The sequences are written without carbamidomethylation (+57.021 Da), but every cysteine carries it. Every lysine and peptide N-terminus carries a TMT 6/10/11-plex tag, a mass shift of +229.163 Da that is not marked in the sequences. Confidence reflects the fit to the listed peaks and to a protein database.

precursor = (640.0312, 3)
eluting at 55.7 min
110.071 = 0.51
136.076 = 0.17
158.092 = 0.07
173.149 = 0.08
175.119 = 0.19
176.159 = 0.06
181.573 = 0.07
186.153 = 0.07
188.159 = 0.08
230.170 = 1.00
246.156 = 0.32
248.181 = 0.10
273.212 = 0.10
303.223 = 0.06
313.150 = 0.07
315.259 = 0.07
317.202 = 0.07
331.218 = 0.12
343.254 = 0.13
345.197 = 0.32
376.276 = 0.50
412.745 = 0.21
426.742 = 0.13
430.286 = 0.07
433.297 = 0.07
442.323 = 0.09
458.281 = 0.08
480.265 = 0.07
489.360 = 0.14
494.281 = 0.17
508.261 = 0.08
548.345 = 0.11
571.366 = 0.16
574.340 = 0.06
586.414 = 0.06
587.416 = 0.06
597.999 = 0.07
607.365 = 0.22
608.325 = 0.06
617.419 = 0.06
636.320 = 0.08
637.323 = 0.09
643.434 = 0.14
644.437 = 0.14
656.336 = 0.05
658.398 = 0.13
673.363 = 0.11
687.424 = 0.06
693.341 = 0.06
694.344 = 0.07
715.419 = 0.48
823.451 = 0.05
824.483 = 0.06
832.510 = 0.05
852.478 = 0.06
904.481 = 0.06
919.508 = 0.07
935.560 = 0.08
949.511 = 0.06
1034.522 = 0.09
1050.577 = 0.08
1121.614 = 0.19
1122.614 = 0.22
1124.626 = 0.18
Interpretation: LVESGHYASQQIK
Assignment confidence: 0.99
Also possible: none close
Modified residues: only the fixed ones
Explained intensity: 43%
Cleavages seen: 10 of 12
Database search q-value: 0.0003
Protein: Triple functional domain protein (Trio, Q0KL02)
Location: 408-420
Marked peaks:
mz,ion
110.07,imm(H)
136.08,imm(Y)
230.17,cleaved tag
315.26,a1
343.25,b1
376.28,y1
426.74,b6++
442.32,b2
489.36,y2
571.37,b3
617.42,y3
658.40,b4
687.42,a5
715.42,b5
824.48,a6
832.51,y5
852.48,b6
Probably mixed in: TYLPSQVSR/2 at m/z 640.36, with y1 175.12, b2 494.28, b3 607.37, y6 673.36, b6 919.51, y8 949.51

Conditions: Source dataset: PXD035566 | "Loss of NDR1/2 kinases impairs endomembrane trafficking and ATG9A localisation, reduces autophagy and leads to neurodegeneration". The sample derives from Mus musculus. Conditions of this sample: strain: C57BL/6J background; material: hippocampus; time: postnatal day 20; extract: total proteome (phospho-enrichment flow-through), high-pH reversed-phase fraction; tmt mix: 5 control and 5 Ndr1/2 double knockout hippocampi; fraction: high-pH fraction 4. Proteolytic enzyme: trypsin. Instrument: Orbitrap Eclipse; fragmentation: HCD.